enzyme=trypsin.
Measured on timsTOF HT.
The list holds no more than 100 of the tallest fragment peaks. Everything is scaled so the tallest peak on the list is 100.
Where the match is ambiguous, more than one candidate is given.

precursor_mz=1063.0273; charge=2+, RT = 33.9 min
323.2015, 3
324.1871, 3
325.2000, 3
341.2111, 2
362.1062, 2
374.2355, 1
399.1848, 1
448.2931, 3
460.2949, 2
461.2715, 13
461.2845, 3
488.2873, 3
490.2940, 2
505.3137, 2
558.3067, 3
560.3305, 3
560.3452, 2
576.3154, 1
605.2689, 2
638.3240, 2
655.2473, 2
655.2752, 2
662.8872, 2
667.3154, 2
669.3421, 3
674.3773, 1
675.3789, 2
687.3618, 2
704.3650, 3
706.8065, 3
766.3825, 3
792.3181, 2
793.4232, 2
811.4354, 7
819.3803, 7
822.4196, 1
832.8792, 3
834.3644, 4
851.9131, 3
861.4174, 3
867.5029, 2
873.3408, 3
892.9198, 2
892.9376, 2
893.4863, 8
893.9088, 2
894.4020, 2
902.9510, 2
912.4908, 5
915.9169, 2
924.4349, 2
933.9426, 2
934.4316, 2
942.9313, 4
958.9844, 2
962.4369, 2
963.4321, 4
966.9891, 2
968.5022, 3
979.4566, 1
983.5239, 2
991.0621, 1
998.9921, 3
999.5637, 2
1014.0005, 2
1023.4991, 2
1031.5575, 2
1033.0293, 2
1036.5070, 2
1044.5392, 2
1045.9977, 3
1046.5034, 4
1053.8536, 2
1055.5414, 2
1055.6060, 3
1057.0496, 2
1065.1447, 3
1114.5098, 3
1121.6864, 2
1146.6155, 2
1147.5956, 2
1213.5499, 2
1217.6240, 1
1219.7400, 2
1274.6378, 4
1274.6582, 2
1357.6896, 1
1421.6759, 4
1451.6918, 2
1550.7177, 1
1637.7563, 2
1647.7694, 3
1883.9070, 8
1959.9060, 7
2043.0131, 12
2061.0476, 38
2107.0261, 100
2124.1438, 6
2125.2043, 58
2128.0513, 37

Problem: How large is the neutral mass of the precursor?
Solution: Computed: 2124.040 Da. Method: (m/z − 1.00728) × 2.

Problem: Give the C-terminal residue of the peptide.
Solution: Lysine, written K.

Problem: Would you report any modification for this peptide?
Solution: Yes, this peptide has oxidation on M7.

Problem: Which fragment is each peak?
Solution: y3 at 374.2355, y4 at 461.2715, y5 at 560.3452, y6 at 674.3773, y7 at 811.4354, y8 at 912.4908, y9 at 983.5239, y11 at 1217.6240, y12 at 1274.6582, y13 at 1421.6759, y14 at 1550.7177, y15 at 1637.7563, y15^2 at 819.3803, y16^2 at 892.9198, y17 at 1883.9070, y18^2 at 998.9921, b4 at 488.2873, b6 at 704.3650, b9 at 979.4566, b11 at 1213.5499, b15^2 at 832.8792, y7-H2O at 793.4232, y13-CH4SO at 1357.6896, y17-NH3^2 at 933.9426, y18-CH4SO^2 at 966.9891, b3-H2O at 323.2015, b3-NH3 at 324.1871, b7-NH3 at 834.3644, b9-NH3 at 962.4369, b15-NH3 at 1647.7694, b17-H2O^2 at 924.4349, a4 at 460.2949

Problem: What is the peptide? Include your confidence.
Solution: QLVFSEM[+15.9949]GAYATHNVSNIK
Match confidence: 99%
Other possibilities: none found